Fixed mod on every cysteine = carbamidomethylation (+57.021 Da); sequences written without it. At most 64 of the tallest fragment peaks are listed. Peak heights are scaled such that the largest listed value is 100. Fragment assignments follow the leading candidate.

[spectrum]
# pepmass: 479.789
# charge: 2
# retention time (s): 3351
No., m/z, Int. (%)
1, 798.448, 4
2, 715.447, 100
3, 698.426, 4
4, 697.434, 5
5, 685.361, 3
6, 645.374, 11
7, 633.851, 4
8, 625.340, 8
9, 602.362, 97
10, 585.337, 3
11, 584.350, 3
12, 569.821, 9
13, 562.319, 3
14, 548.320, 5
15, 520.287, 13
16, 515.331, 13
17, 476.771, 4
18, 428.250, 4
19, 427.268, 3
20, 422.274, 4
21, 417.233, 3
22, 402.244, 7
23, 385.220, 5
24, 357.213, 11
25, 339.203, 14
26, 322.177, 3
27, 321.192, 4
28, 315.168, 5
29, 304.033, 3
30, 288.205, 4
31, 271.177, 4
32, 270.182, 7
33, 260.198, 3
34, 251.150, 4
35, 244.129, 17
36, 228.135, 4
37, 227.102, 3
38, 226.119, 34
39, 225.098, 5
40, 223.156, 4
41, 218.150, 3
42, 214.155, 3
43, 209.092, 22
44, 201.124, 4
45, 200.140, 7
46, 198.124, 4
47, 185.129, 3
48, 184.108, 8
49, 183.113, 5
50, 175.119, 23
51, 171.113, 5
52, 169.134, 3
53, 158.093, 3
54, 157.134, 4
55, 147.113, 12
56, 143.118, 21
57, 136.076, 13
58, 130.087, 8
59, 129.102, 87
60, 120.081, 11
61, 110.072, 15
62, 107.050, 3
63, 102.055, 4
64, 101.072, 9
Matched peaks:
- y1-NH3, 158.09
- y1, 175.12
- internal LS-H2O, 183.11
- internal LN-CO, 200.14
- internal LS, 201.12
- b2-H2O, 226.12
- b2-NH3, 227.10
- internal LN, 228.14
- b2, 244.13
- y2-NH3, 271.18
- y2, 288.21
- internal SLN, 315.17
- b3-H2O, 339.20
- b3, 357.21
- y3-NH3, 385.22
- y3, 402.24
- y7++, 422.27
- internal LSLN, 428.25
- y4, 515.33
- y5-H2O, 584.35
- y5-NH3, 585.34
- y5, 602.36
- y6-H2O, 697.43
- y6-NH3, 698.43
- y6, 715.45
Match: DKLSLNLR
Confidence: secure
Modified residues: none | Formula: C41H75N13O13 | Calculated monoisotopic mass: 957.5607 Da | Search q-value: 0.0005 | Stretches of unproven order: none

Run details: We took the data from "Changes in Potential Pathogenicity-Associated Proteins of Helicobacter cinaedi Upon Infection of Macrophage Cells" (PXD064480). The sample was taken from Helicobacter cinaedi CCUG 18818 = ATCC BAA-847. Proteome of Helicobacter cinaedi strain BAA-847 was profiled under standard culture conditions and after 24 h infection of M1-type macrophages derived from donor blood, to find proteins linked to pathogenicity and foam cell formation. Conditions of this sample: strain: ATCC BAA-847. The proteins underwent trypsin digestion. Spectra were acquired on Q Exactive HF.